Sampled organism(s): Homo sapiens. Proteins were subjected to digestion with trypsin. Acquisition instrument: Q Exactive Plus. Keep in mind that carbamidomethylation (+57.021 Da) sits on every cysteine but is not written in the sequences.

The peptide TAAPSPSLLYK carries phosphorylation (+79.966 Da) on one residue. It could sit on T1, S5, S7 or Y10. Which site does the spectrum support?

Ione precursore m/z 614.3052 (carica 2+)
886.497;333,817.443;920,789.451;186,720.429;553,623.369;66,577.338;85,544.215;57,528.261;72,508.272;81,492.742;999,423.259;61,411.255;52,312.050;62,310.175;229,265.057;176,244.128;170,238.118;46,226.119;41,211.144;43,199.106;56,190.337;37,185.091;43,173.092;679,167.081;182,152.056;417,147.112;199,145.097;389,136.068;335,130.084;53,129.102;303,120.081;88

With the modification on S5 there is a fit to y5 at 623.369 and y6 at 720.429; with it on S7 there is not. Judged by b2 at 173.092, b3 at 244.128 and y8^2 at 492.742, the fit is to S5 and not to T1. Checked against y2 at 310.175, y5 at 623.369 and y6 at 720.429: S5 fits, no fit for Y10. S5 carries the modification: TAAPS(+79.97)PSLLYK.

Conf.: very high, 99%
Annotated peaks: y1 (147.11) | y2 (310.18) | y3 (423.26) | y5 (623.37) | y6 (720.43) | y8^2 (492.74) | y9^2 (528.26) | b2 (173.09) | b3 (244.13) | y1-H2O (129.10) | y1-NH3 (130.08) | y7-H3PO4 (789.45) | y8-H3PO4 (886.50) | b3-H2O (226.12) | a2 (145.10) | int. PS-H2O (167.08) | int. PS (185.09) | int. PS(+79.97) (265.06)